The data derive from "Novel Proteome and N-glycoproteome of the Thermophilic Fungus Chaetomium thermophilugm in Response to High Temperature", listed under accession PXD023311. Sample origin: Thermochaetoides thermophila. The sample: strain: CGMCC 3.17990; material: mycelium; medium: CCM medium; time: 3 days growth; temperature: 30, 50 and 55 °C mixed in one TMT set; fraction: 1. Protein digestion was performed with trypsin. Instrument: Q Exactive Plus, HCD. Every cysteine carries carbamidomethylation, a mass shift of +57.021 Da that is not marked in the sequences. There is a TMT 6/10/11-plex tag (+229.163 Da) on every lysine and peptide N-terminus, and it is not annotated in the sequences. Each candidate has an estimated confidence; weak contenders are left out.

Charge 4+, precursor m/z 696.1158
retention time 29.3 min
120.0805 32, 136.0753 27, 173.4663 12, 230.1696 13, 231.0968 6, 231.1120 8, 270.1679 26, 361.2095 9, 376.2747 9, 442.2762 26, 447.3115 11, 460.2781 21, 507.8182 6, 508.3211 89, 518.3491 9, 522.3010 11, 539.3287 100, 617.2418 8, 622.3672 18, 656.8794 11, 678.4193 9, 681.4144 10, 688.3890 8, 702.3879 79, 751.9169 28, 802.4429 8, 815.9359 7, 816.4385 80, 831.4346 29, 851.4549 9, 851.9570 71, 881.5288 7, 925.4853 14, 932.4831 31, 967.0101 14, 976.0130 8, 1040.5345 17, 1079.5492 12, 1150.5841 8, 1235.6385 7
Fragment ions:
  442.2762 y4
  539.3287 y5 +P
  270.1679 y5²⁺
  702.3879 y6 +Y
  831.4346 y7 +E
  932.4831 y8 +T
  1079.5492 y9 +F
  1150.5841 y10 +A
  361.2095 b1 +M
  460.2781 b2 +V
  508.3211 b5²⁺ +PTK
  622.3672 b7²⁺ +PM
  751.9169 b9²⁺ +CV
  816.4385 b10²⁺ +E
  851.9570 b11²⁺ +A
  925.4853 b12²⁺ +F
  976.0130 b13²⁺ +T
  1040.5345 b14²⁺ +E
  522.3010 y5-NH3
  967.0101 b13-H2O²⁺
  231.0968 internal-TE
  617.2418 internal-PMCVE
  120.0805 immonium F
  136.0753 immonium Y
  230.1696 tag ion
Top hit: MVPTKPMCVEAFTEYPPLGR, 0.99
Elemental formula: C120[13C]8H203N27[15N]2O33S3
Share of listed intensity explained: 85%
Protein: Elongation factor 1-alpha (CTHT_0012210, G0S136)
Position in protein: 403-422
Order not shown by the fragments: P3-K5, P6-M7, C8-V9, P17-R20